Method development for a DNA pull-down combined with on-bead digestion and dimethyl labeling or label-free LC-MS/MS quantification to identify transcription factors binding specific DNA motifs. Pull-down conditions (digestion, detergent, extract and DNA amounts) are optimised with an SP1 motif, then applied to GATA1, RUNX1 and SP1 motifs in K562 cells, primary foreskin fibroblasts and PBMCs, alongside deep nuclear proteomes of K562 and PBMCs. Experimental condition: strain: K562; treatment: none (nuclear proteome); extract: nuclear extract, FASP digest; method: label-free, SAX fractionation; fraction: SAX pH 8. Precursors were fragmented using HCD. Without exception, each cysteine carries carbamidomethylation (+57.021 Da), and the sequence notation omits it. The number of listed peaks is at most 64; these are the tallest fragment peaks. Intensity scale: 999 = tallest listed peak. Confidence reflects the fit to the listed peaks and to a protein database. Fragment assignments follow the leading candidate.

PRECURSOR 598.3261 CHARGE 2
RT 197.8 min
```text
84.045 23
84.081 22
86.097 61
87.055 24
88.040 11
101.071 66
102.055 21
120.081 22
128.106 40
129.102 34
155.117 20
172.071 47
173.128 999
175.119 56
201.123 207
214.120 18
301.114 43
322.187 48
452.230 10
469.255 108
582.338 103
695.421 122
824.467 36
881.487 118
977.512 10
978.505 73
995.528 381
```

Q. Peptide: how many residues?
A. Length: 10 residues.

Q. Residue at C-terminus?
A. R = arginine.

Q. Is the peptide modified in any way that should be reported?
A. No modifications to list.

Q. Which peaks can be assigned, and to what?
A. imm. E-H2O (84.045); imm. L/I (86.097); imm. N (87.055); imm. E (102.055); imm. F (120.081); int. NG (172.071); a2 (173.128); y1 (175.119); b2 (201.123); int. VN (214.120); int. NGE (301.114); y2 (322.187); y3-NH3 (452.230); y3 (469.255); y4 (582.338); y5 (695.421); y6 (824.467); y7 (881.487); y8-H2O (977.512); y8-NH3 (978.505); y8 (995.528)

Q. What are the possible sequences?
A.
1) TVNGELLFFR	high, 99%

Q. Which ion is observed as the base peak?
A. At m/z 173.128 the ion is a2, which denotes the first 2 residues (TV), charge 1+, minus CO.

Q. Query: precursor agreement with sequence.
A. Using the theoretical m/z of 598.3271, one obtains an error of -1.7 ppm.

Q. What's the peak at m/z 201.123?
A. The peak at m/z 201.123 is assigned to b2, which represents the first 2 residues (TV), charge 1+.